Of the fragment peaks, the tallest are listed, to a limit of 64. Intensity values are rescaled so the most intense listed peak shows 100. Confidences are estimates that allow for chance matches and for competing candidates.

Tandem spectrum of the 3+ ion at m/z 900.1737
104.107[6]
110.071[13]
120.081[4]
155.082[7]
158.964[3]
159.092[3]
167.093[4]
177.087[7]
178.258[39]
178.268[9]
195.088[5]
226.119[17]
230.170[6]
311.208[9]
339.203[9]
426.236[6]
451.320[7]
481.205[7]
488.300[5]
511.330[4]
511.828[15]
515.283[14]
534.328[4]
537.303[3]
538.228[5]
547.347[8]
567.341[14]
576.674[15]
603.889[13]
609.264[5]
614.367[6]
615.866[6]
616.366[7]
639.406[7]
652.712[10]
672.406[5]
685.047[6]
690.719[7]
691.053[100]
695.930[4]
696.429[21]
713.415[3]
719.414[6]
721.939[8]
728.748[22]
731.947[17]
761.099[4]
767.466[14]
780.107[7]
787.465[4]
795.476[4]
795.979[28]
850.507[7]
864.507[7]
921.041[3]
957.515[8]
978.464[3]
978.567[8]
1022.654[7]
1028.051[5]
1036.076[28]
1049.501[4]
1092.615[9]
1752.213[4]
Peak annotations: 177.087 is y2 +SA; 515.283 is y6; 1022.654 is b4; 511.828 is b4^2; 547.347 is b5^2 +A; 603.889 is b6^2 +L; 639.406 is b7^2 +A; 696.429 is b8^2 +N; 731.947 is b9^2 +A; 767.466 is b10^2 +A; 795.979 is b11^2 +G; 864.507 is b12^2 +H; 921.041 is b13^2 +L; 978.567 is b14^2 +D; 1036.076 is b15^2 +D; 1092.615 is b16^2 +L; 787.465 is b11-NH3^2; 226.119 is int. PGA; 339.203 is int. LPGA; 426.236 is int. PGALS; 481.205 is int. HLDD; 110.071 is H immonium
Peptide matches:
1) (+304.21)-K(+304.21)VADALANAAGHLDDLPGALSA, very high
Mods: a TMTpro tag on the N-terminus and a TMTpro tag on K1 | Calculated monoisotopic mass: 2697.4947 Da | Error: +1.7 ppm | Bond coverage: 14 of 21 | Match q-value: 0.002 | Precursor neutral mass: 2697.499 Da | Residues whose order the peaks leave open: K1-D4, P17-L20, S21-A22

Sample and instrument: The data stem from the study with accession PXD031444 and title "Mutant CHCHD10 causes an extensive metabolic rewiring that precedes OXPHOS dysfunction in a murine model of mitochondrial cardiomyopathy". Organism(s): Mus musculus. Sample details: material: heart. Protease used: trypsin. Instrument and fragmentation method: Orbitrap Fusion Lumos, HCD.